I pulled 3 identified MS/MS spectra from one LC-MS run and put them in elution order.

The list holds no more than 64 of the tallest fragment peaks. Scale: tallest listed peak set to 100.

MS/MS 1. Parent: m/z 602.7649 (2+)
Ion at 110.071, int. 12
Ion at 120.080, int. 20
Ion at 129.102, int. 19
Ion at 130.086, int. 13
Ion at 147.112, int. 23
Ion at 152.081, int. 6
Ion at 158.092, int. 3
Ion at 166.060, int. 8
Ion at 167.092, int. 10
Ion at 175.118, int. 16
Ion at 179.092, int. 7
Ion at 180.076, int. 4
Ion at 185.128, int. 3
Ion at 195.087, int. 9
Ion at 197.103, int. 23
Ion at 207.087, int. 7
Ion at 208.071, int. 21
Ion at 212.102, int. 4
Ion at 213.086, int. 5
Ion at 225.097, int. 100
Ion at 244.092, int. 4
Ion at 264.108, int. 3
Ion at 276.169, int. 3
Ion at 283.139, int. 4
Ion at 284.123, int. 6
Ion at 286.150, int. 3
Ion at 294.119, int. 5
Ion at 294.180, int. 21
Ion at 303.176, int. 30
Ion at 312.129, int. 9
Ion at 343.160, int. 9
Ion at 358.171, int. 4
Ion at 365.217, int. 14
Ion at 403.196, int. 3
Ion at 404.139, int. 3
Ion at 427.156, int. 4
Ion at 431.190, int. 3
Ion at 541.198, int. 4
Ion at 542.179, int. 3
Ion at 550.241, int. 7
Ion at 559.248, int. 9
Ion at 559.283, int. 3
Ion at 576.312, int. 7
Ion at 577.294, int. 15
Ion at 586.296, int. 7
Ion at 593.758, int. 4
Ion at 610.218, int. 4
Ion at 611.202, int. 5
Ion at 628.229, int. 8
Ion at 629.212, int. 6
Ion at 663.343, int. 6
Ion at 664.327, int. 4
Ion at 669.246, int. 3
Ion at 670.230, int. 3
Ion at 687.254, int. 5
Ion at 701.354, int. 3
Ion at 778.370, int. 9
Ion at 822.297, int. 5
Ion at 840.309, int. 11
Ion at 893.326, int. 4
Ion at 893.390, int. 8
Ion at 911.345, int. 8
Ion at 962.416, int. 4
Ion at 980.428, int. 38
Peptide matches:
  SHSDNSPN[Deamidated]AFK (confidence 99%)
Ion assignments:
Ion at 110.071, int. 12 "imm. H"
Ion at 120.080, int. 20 "imm. F"
Ion at 129.102, int. 19 "y1-H2O"
Ion at 130.086, int. 13 "y1-NH3"
Ion at 147.112, int. 23 "y1"
Ion at 152.081, int. 6 "?"
Ion at 158.092, int. 3 "?"
Ion at 166.060, int. 8 "?"
Ion at 167.092, int. 10 "?"
Ion at 175.118, int. 16 "?"
Ion at 179.092, int. 7 "?"
Ion at 180.076, int. 4 "?"
Ion at 185.128, int. 3 "?"
Ion at 195.087, int. 9 "?"
Ion at 197.103, int. 23 "a2"
Ion at 207.087, int. 7 "b2-H2O"
Ion at 208.071, int. 21 "?"
Ion at 212.102, int. 4 "?"
Ion at 213.086, int. 5 "internal PN[Deamidated]"
Ion at 225.097, int. 100 "b2"
Ion at 244.092, int. 4 "?"
Ion at 264.108, int. 3 "?"
Ion at 276.169, int. 3 "y2-H2O"
Ion at 283.139, int. 4 "?"
Ion at 284.123, int. 6 "internal PN[Deamidated]A"
Ion at 286.150, int. 3 "?"
Ion at 294.119, int. 5 "b3-H2O"
Ion at 294.180, int. 21 "y2"
Ion at 303.176, int. 30 "?"
Ion at 312.129, int. 9 "b3"
Ion at 343.160, int. 9 "?"
Ion at 358.171, int. 4 "?"
Ion at 365.217, int. 14 "y3"
Ion at 403.196, int. 3 "?"
Ion at 404.139, int. 3 "internal SDNS"
Ion at 427.156, int. 4 "b4"
Ion at 431.190, int. 3 "internal PN[Deamidated]AF"
Ion at 541.198, int. 4 "b5"
Ion at 542.179, int. 3 "?"
Ion at 550.241, int. 7 "y10-H2O(2+)"
Ion at 559.248, int. 9 "y10(2+)"
Ion at 559.283, int. 3 "?"
Ion at 576.312, int. 7 "?"
Ion at 577.294, int. 15 "y5"
Ion at 586.296, int. 7 "?"
Ion at 593.758, int. 4 "parent-H2O(2+)"
Ion at 610.218, int. 4 "b6-H2O"
Ion at 611.202, int. 5 "b6-NH3"
Ion at 628.229, int. 8 "b6"
Ion at 629.212, int. 6 "?"
Ion at 663.343, int. 6 "?"
Ion at 664.327, int. 4 "y6"
Ion at 669.246, int. 3 "?"
Ion at 670.230, int. 3 "?"
Ion at 687.254, int. 5 "?"
Ion at 701.354, int. 3 "?"
Ion at 778.370, int. 9 "y7"
Ion at 822.297, int. 5 "b8-H2O"
Ion at 840.309, int. 11 "b8"
Ion at 893.326, int. 4 "?"
Ion at 893.390, int. 8 "y8"
Ion at 911.345, int. 8 "b9"
Ion at 962.416, int. 4 "y9-H2O"
Ion at 980.428, int. 38 "y9"

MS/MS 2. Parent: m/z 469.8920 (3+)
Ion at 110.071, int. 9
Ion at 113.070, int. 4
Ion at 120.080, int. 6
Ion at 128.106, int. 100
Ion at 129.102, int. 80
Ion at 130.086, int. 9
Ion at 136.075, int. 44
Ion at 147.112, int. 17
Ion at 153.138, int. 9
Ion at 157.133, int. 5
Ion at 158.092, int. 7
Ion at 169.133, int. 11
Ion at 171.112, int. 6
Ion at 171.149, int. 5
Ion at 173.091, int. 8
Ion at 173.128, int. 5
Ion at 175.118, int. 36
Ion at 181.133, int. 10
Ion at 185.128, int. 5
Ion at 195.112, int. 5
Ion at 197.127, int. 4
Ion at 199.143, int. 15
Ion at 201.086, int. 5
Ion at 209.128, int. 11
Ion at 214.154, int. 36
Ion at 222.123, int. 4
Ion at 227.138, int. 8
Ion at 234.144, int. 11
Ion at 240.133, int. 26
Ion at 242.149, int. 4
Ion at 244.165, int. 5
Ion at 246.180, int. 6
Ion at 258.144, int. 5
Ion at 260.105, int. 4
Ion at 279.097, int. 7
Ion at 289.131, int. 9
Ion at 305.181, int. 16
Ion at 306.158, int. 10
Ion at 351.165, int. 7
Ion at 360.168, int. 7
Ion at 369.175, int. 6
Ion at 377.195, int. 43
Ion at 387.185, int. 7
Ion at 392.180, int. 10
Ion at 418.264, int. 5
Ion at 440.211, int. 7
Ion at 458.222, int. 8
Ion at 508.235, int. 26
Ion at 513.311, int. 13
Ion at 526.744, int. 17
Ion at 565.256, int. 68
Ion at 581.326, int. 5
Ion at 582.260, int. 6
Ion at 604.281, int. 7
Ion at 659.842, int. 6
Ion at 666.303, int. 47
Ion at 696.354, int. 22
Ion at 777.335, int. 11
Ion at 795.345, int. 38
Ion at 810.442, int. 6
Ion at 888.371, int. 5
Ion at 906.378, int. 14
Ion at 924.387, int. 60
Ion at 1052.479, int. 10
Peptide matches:
  [Acetyl]-LAEKEETGMAMR (confidence 99%)
Ion assignments:
Ion at 110.071, int. 9 "?"
Ion at 113.070, int. 4 "?"
Ion at 120.080, int. 6 "?"
Ion at 128.106, int. 100 "a1"
Ion at 129.102, int. 80 "?"
Ion at 130.086, int. 9 "?"
Ion at 136.075, int. 44 "?"
Ion at 147.112, int. 17 "?"
Ion at 153.138, int. 9 "?"
Ion at 157.133, int. 5 "?"
Ion at 158.092, int. 7 "y1-NH3"
Ion at 169.133, int. 11 "?"
Ion at 171.112, int. 6 "?"
Ion at 171.149, int. 5 "?"
Ion at 173.091, int. 8 "internal AE-CO"
Ion at 173.128, int. 5 "?"
Ion at 175.118, int. 36 "y1"
Ion at 181.133, int. 10 "?"
Ion at 185.128, int. 5 "?"
Ion at 195.112, int. 5 "?"
Ion at 197.127, int. 4 "?"
Ion at 199.143, int. 15 "a2"
Ion at 201.086, int. 5 "internal AE"
Ion at 209.128, int. 11 "b2-H2O"
Ion at 214.154, int. 36 "?"
Ion at 222.123, int. 4 "?"
Ion at 227.138, int. 8 "b2"
Ion at 234.144, int. 11 "?"
Ion at 240.133, int. 26 "internal EK-H2O"
Ion at 242.149, int. 4 "?"
Ion at 244.165, int. 5 "?"
Ion at 246.180, int. 6 "?"
Ion at 258.144, int. 5 "internal EK"
Ion at 260.105, int. 4 "internal GMA"
Ion at 279.097, int. 7 "?"
Ion at 289.131, int. 9 "y2-NH3"
Ion at 305.181, int. 16 "?"
Ion at 306.158, int. 10 "y2"
Ion at 351.165, int. 7 "?"
Ion at 360.168, int. 7 "y3-NH3"
Ion at 369.175, int. 6 "internal EKE-H2O"
Ion at 377.195, int. 43 "y3"
Ion at 387.185, int. 7 "internal EKE"
Ion at 392.180, int. 10 "?"
Ion at 418.264, int. 5 "?"
Ion at 440.211, int. 7 "?"
Ion at 458.222, int. 8 "internal AEKE"
Ion at 508.235, int. 26 "y4"
Ion at 513.311, int. 13 "?"
Ion at 526.744, int. 17 "y9(2+)"
Ion at 565.256, int. 68 "y5"
Ion at 581.326, int. 5 "?"
Ion at 582.260, int. 6 "y10-H2O(2+)"
Ion at 604.281, int. 7 "?"
Ion at 659.842, int. 6 "?"
Ion at 666.303, int. 47 "y6"
Ion at 696.354, int. 22 "?"
Ion at 777.335, int. 11 "y7-H2O"
Ion at 795.345, int. 38 "y7"
Ion at 810.442, int. 6 "?"
Ion at 888.371, int. 5 "?"
Ion at 906.378, int. 14 "y8-H2O"
Ion at 924.387, int. 60 "y8"
Ion at 1052.479, int. 10 "y9"

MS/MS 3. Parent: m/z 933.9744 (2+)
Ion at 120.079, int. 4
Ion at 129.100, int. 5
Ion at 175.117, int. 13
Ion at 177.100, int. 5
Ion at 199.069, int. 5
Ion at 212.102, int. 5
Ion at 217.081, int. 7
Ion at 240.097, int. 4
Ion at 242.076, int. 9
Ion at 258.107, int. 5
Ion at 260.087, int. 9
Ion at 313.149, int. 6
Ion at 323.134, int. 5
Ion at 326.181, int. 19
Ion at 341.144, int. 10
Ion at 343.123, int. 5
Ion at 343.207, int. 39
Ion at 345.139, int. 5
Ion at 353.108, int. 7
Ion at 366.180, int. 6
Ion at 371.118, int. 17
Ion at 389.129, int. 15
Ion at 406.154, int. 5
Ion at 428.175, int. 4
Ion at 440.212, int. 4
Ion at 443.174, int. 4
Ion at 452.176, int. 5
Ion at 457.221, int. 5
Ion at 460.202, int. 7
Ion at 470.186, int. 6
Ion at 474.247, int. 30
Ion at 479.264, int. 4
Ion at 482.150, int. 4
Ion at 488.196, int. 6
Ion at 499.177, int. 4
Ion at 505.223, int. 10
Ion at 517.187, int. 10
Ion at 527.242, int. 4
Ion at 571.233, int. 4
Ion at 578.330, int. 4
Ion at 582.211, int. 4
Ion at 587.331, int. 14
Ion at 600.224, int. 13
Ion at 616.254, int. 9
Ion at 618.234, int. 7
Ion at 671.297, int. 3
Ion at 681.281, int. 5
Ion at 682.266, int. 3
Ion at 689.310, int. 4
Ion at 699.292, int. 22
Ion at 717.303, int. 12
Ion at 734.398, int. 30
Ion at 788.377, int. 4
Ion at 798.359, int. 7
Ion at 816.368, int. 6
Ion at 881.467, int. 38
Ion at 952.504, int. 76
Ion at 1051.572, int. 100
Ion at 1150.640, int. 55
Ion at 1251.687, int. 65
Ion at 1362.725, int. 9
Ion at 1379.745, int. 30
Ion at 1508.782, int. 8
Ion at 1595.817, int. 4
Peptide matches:
  VN[Deamidated]GSEQTVVAFFIMPAR (confidence 99%)
Ion assignments:
Ion at 120.079, int. 4 "imm. F"
Ion at 129.100, int. 5 "?"
Ion at 175.117, int. 13 "y1"
Ion at 177.100, int. 5 "?"
Ion at 199.069, int. 5 "internal SE-H2O"
Ion at 212.102, int. 5 "?"
Ion at 217.081, int. 7 "internal SE"
Ion at 240.097, int. 4 "internal EQ-H2O"
Ion at 242.076, int. 9 "internal N[Deamidated]GS-H2O"
Ion at 258.107, int. 5 "internal EQ"
Ion at 260.087, int. 9 "internal N[Deamidated]GS"
Ion at 313.149, int. 6 "?"
Ion at 323.134, int. 5 "?"
Ion at 326.181, int. 19 "y3-NH3"
Ion at 341.144, int. 10 "b4-H2O"
Ion at 343.123, int. 5 "?"
Ion at 343.207, int. 39 "y3"
Ion at 345.139, int. 5 "internal SEQ"
Ion at 353.108, int. 7 "?"
Ion at 366.180, int. 6 "internal AFF"
Ion at 371.118, int. 17 "?"
Ion at 389.129, int. 15 "internal N[Deamidated]GSE"
Ion at 406.154, int. 5 "?"
Ion at 428.175, int. 4 "?"
Ion at 440.212, int. 4 "?"
Ion at 443.174, int. 4 "?"
Ion at 452.176, int. 5 "?"
Ion at 457.221, int. 5 "y4-NH3"
Ion at 460.202, int. 7 "a5"
Ion at 470.186, int. 6 "b5-H2O"
Ion at 474.247, int. 30 "y4"
Ion at 479.264, int. 4 "internal AFFI"
Ion at 482.150, int. 4 "?"
Ion at 488.196, int. 6 "b5"
Ion at 499.177, int. 4 "?"
Ion at 505.223, int. 10 "?"
Ion at 517.187, int. 10 "?"
Ion at 527.242, int. 4 "?"
Ion at 571.233, int. 4 "?"
Ion at 578.330, int. 4 "?"
Ion at 582.211, int. 4 "?"
Ion at 587.331, int. 14 "y5"
Ion at 600.224, int. 13 "?"
Ion at 616.254, int. 9 "b6"
Ion at 618.234, int. 7 "?"
Ion at 671.297, int. 3 "?"
Ion at 681.281, int. 5 "?"
Ion at 682.266, int. 3 "?"
Ion at 689.310, int. 4 "a7"
Ion at 699.292, int. 22 "b7-H2O"
Ion at 717.303, int. 12 "b7"
Ion at 734.398, int. 30 "y6"
Ion at 788.377, int. 4 "a8"
Ion at 798.359, int. 7 "b8-H2O"
Ion at 816.368, int. 6 "b8"
Ion at 881.467, int. 38 "y7"
Ion at 952.504, int. 76 "y8"
Ion at 1051.572, int. 100 "y9"
Ion at 1150.640, int. 55 "y10"
Ion at 1251.687, int. 65 "y11"
Ion at 1362.725, int. 9 "y12-NH3"
Ion at 1379.745, int. 30 "y12"
Ion at 1508.782, int. 8 "y13"
Ion at 1595.817, int. 4 "y14"

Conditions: Sample: Homo sapiens. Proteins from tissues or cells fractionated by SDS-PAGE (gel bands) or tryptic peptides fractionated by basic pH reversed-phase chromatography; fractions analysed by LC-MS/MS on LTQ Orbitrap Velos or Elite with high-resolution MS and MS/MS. The peptides result from digestion with trypsin. Precursor fragmentation: HCD.